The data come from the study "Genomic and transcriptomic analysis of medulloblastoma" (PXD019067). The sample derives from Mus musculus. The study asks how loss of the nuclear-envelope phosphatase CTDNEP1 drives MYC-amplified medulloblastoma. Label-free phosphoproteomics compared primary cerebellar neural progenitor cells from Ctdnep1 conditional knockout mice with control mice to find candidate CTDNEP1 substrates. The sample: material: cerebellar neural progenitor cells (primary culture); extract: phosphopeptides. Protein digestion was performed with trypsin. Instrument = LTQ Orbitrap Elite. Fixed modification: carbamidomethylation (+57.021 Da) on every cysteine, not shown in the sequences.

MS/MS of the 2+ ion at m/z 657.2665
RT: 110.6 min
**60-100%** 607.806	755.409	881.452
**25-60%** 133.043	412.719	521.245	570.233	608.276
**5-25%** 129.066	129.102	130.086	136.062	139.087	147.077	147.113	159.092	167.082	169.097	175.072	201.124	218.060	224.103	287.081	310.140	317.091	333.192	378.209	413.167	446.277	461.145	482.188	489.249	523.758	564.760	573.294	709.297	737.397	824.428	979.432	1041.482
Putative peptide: SSCGS[Phospho]PPDLWK (99%)
Modified residues: phosphorylation on S5; Formula: C53H81N14O21PS; Mass error: +1.9 ppm; Bond coverage: 6 of 10; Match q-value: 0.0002; Protein: Chromosome alignment-maintaining phosphoprotein 1 (Champ1, Q8K327); Organism: Mus musculus
Interpreted peaks: 755.41 y6; 881.45 y8-H3PO4; 133.04 Imm-C(cam); 570.23 y9 2+; 412.72 y7-H3PO4 2+; 521.25 y9-H3PO4 2+; 608.28 precursor-H3PO4 2+; 333.19 y2; 317.09 b3-H2O; 824.43 y7-H3PO4; 147.11 y1; 147.08 a2; 1041.48 y9-H3PO4; 446.28 y3; 130.09 y1-NH3; 129.10 y1-H2O; 218.06 internal-CG; 979.43 y8; 461.15 b5-H3PO4; 564.76 y10-H3PO4 2+; 310.14 internal-PPD; 175.07 b2; 159.09 Imm-W; 737.40 y6-H2O; 378.21 y6 2+